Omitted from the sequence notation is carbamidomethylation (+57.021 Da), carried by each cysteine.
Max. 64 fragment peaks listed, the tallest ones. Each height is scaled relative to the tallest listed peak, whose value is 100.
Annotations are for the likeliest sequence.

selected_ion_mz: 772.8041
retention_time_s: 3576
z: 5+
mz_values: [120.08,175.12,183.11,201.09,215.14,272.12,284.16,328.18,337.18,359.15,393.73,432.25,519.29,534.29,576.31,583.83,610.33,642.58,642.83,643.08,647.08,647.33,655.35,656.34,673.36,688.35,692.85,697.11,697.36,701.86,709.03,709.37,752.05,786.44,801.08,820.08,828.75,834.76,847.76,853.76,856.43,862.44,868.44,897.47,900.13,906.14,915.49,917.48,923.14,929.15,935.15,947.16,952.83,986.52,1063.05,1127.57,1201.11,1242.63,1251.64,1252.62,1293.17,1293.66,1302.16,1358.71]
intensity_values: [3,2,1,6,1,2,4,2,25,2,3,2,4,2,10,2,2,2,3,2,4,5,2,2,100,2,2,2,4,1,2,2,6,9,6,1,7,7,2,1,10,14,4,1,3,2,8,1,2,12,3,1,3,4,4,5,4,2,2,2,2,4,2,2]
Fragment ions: 175.12: y(1) +R; 432.25: y(4) +SAV; 519.29: y(5) +S; 576.31: y(6) +G; 673.36: y(7) +P; 337.18: y(7)++; 786.44: y(8) +L; 393.73: y(8)++; 915.49: y(9) +E; 986.52: y(10) +A; 868.44: y(17)++; 610.33: b(5); 534.29: b(9)++; 583.83: b(10)++ +V; 1063.05: b(17)++; 709.03: b(17)+++; 1127.57: b(18)++ +E; 752.05: b(18)+++; 1201.11: b(19)++ +F; 801.08: b(19)+++; 1251.64: b(20)++ +T; 834.76: b(20)+++; 1302.16: b(21)++ +T; 906.14: b(22)+++ +L; 935.15: b(23)+++ +S; 655.35: y(7)-H2O; 656.34: y(7)-NH3; 328.18: y(7)-H2O++; 897.47: y(9)-H2O; 1242.63: b(20)-H2O++; 201.09: int(AE); 215.14: int(TL); 272.12: int(AAE); 359.15: int(SAAE); 120.08: immonium F; 709.37: b(17)+++ isotope
Candidate peptides: {"RPQVETKIDVSYEYRFLEFTTLSAAELPGSSAVR": "high, 99%"}
PTMs: none
Molecular formula: C173H271N45O55
Theoretical neutral mass: 3858.9792 Da
Mass error: +1.3 ppm
Share of listed intensity explained: 71%
Bond coverage: 18 of 33
Protein match: Raftlin (RFTN1, Q14699)
Position in protein: 25-58
Observed mass: 3858.984 Da
Residues whose order the peaks leave open: R1-E5, T6-D9, S11-L17, S31-V33

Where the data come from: Sample: Homo sapiens. Protease used: trypsin. Fragmented using HCD.